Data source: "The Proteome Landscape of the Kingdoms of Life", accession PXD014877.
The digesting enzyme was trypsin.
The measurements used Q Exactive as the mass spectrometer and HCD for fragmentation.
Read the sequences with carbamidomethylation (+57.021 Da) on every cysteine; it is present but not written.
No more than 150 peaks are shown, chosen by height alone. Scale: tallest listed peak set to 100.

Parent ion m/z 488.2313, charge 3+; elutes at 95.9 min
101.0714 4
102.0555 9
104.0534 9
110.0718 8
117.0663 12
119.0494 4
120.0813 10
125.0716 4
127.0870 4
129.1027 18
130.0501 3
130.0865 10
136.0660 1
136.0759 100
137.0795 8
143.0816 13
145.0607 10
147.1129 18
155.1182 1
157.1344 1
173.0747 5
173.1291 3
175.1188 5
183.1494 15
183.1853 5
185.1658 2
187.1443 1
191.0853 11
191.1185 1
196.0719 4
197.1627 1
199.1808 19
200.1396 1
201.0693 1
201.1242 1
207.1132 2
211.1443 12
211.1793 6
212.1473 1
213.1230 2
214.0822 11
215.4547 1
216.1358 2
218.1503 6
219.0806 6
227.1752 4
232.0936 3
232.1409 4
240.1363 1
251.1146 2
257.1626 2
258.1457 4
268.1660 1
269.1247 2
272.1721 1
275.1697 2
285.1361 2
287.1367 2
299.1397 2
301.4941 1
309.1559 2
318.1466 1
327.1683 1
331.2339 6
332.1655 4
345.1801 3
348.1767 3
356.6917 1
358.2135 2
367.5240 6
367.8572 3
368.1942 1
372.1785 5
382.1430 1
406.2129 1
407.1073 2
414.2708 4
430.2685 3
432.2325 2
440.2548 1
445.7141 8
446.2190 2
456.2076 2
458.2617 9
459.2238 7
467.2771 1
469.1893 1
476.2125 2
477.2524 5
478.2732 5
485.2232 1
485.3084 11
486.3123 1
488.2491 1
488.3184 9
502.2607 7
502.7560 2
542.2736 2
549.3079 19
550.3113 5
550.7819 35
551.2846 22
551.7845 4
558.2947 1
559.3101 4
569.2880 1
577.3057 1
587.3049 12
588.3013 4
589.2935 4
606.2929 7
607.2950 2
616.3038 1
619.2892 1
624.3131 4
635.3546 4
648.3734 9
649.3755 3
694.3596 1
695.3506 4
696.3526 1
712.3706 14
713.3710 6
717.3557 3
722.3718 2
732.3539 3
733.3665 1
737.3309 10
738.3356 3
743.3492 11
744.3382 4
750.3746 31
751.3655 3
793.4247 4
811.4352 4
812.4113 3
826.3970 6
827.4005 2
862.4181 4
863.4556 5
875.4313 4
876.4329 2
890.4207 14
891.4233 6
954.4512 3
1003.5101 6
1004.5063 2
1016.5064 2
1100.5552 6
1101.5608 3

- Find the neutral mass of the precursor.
  1461.672 Da, obtained as 3 × (m/z − 1.00728).

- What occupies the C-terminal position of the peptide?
  Lysine [K].

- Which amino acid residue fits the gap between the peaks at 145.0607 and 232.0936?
  Peak-to-peak difference 87.0329; matches serine (S), residue mass 87.0320.

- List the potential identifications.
  GSSMPLFHEAMQK, 99%

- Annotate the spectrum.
  550.7819 [y9^2], 551.2846 [y9^2 M+1], 129.1027 [y1-H2O], 147.1129 [y1], 890.4207 [y7], 117.0663 [a2], 743.3492 [y6], 214.0822 [b3-H2O], 130.0865 [y1-NH3], 120.0813 [imm F], 145.0607 [b2], 102.0555 [imm E], 104.0534 [imm M], 110.0718 [imm H], 445.7141 [y7^2], 606.2929 [y5], 502.2607 [y8^2], 1100.5552 [y9], 891.4233 [y7 M+1], 1003.5101 [y8], 372.1785 [y6^2], 477.2524 [y4], 551.7845 [y9^2 M+2], 695.3506 [internal PLFHEA], 101.0714 [imm Q], 624.3131 [internal PLFHE], 258.1457 [y2-NH3], 232.0936 [b3], 1101.5608 [y9 M+1], 1004.5063 [y8 M+1], 607.2950 [y5 M+1], 542.2736 [y9-NH3^2], 446.2190 [y7^2 M+1], 257.1626 [y2-H2O], 275.1697 [y2], 358.2135 [internal PLF], 616.3038 [y10^2], 696.3526 [internal PLFHEA M+1], 406.2129 [y3], 469.1893 [internal HEAM]

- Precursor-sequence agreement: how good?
  The m/z should be 488.2321 in theory, so the error is -1.6 ppm.

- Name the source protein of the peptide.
  GRB10 interacting GYF protein 2 (GIGYF2, A0A8V0ZQ70, Gallus gallus), residues 518 to 530 (not unique: other genes encoding it, 1).